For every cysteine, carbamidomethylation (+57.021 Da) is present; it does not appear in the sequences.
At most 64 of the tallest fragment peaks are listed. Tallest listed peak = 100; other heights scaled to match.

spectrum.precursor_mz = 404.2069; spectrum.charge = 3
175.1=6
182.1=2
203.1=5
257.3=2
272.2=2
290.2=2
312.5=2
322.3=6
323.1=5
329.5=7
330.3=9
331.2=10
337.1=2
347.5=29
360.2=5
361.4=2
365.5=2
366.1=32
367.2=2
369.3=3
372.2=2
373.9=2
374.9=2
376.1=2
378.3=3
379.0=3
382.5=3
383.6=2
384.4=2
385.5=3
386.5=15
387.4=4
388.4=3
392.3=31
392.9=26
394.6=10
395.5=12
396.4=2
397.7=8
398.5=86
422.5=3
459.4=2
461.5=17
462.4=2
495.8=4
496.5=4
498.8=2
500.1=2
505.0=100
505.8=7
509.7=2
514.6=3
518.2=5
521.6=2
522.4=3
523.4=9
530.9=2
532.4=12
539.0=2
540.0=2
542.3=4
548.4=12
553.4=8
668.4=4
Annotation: 347.5 y5²⁺; 461.5 y7²⁺ +LD; 505.0 y8²⁺ +S; 548.4 y9²⁺ +S; 366.1 y9³⁺; 203.1 b2 +DS; 518.2 b5 +SLD; 459.4 b8²⁺ +RKD; 523.4 b9²⁺ +K; 392.9 b7-H2O²⁺; 175.1 a2; 398.5 prec-H2O³⁺
Proposed peptides:
- DSSLDRKDKF: 99%
Modifications: none; Elemental formula: C51H83N15O19; Error: -0.1 ppm; Intensity explained: 58%; Backbone bonds with an ion: 6 of 9; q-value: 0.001; Source protein: Peptidyl-prolyl cis-trans isomerase FKBP4 (FKBP4, Q02790); Position in protein: 68-77; Species: Homo sapiens; Measured neutral mass: 1209.599 Da

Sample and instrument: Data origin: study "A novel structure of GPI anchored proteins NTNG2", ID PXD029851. Derived from Homo sapiens. Experimental condition: strain: Expi293F; material: purified protein from PI-PLC-released cell supernatant; genotype: transient expression of HA-NTNG2; extract: HA affinity purification, in-gel chymotrypsin digest. Digestion was done with chymotrypsin. Analysis was carried out on LTQ Orbitrap Velos. Fragments were measured at unit resolution, so match them within 0.5 m/z.